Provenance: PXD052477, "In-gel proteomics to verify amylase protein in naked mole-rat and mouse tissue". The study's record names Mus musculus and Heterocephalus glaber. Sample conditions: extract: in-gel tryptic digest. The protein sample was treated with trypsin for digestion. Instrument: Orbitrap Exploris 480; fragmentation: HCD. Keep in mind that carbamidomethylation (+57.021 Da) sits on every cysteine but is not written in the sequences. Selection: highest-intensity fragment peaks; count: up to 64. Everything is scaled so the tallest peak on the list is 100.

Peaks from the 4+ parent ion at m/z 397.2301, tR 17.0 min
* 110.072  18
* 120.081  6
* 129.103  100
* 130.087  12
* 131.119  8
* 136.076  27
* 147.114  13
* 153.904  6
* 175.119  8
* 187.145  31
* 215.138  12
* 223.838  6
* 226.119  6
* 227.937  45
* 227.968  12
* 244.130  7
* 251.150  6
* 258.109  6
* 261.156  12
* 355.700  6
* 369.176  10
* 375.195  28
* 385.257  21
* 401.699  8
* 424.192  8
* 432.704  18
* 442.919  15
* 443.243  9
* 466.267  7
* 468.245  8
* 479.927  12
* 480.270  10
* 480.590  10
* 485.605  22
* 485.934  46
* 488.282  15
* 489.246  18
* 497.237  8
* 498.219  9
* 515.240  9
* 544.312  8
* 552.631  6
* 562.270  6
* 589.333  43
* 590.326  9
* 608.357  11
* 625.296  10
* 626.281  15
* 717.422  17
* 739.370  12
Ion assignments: 147.114 y1, 261.156 y2, 375.195 y3, 488.282 y4, 589.333 y5, 717.422 y6, 544.312 y9 2+, 608.357 y10 2+, 129.103 y1-H2O, 130.087 y1-NH3, 244.130 y2-NH3, 739.370 b6-NH3
Peptide call: IQEKEQIKTLNNK
Probability: 99%
Also possible: nothing close
Mods: none
Theoretical neutral mass: 1584.8835 Da
Precursor error: +4.9 ppm
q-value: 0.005
Protein: Keratin, type II cytoskeletal 8 (Krt8, G5BJ39)
Species: Heterocephalus glaber
Observed mass: 1584.891 Da
Residues whose order the peaks leave open: I1-E3, E5-I7